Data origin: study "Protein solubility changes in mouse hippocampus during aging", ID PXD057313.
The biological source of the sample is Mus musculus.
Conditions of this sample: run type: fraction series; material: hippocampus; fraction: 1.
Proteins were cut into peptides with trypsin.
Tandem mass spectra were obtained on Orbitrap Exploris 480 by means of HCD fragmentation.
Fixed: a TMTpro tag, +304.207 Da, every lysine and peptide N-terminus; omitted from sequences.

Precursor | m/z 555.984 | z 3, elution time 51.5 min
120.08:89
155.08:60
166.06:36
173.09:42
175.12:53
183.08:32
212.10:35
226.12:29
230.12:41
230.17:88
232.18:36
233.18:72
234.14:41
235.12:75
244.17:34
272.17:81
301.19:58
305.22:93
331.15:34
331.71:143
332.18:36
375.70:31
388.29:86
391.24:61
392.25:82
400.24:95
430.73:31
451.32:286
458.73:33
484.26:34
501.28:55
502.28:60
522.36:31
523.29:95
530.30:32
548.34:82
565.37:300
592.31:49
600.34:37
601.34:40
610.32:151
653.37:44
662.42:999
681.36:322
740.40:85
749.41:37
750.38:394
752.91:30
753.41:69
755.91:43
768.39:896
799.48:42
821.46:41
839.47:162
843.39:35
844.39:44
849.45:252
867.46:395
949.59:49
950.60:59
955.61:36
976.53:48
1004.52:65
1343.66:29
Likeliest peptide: SMSASVHPNK (very strong, 99%)
Theoretical neutral mass: 1664.9165 Da | Bonds covered: 9 of 9 | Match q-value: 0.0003 | Protein: Serine/threonine-protein kinase MARK2 (Mark2, Q05512) | Position in protein: 530-539 | Taxon: Mus musculus | Observed mass: 1664.930 Da | Order taken from the database: none
What each peak is:
- 451.32: y1
- 565.37: y2
- 662.42: y3
- 331.71: y3(2+)
- 799.48: y4
- 400.24: y4(2+)
- 392.25: b1
- 523.29: b2
- 610.32: b3
- 681.36: b4
- 768.39: b5
- 867.46: b6
- 1004.52: b7
- 548.34: y2-17
- 592.31: b3-18
- 750.38: b5-18
- 849.45: b6-18
- 653.37: a4
- 740.40: a5
- 839.47: a6
- 976.53: a7
- 212.10: internal PN
- 235.12: internal HP
- 305.22: cleaved tag